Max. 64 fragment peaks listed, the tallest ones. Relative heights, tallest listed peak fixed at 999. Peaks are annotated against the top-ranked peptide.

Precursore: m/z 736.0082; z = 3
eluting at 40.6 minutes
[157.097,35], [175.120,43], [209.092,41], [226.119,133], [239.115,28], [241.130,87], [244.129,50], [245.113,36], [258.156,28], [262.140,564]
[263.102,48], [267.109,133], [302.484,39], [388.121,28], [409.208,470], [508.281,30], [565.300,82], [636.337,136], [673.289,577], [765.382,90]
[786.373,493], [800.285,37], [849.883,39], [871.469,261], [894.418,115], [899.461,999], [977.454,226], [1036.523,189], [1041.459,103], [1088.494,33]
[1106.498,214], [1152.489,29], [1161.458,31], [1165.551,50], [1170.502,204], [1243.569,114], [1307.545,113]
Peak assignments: 262.14 = y2+, 409.21 = y3+, 508.28 = y4+, 565.30 = y5+, 636.34 = y6+, 765.38 = y7+, 894.42 = y8+, 1041.46 = y9+, 1170.50 = y10+, 1307.55 = y11+, 258.16 = b2+, 673.29 = b6+, 786.37 = b7+, 899.46 = b8+, 1036.52 = b9+, 1165.55 = b10+, 849.88 = b15++, 244.13 = y2-H2O+, 245.11 = y2-NH3+, 977.45 = y9-CH4SO+, 1106.50 = y10-CH4SO+, 1152.49 = y10-H2O+, 1243.57 = y11-CH4SO+, 241.13 = b2-NH3+, 871.47 = a8+, 157.10 = int GV, 239.12 = int HE-CO, 263.10 = int FD, 267.11 = int HE
ID: TREGNDLIHEM(ox)EEAGVFDK, probability 99%
Backbone bonds with an ion: 13 of 18
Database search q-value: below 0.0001
From protein: F0F1 ATP synthase subunit beta (atpD, A0ACD4B2A3)
Observed mass: 2205.003 Da

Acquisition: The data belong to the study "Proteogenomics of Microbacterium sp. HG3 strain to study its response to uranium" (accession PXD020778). organism=Microbacterium sp. Sample conditions: strain: HG3. Digestion of the proteins employed trypsin. Note that the instrument was Q Exactive HF.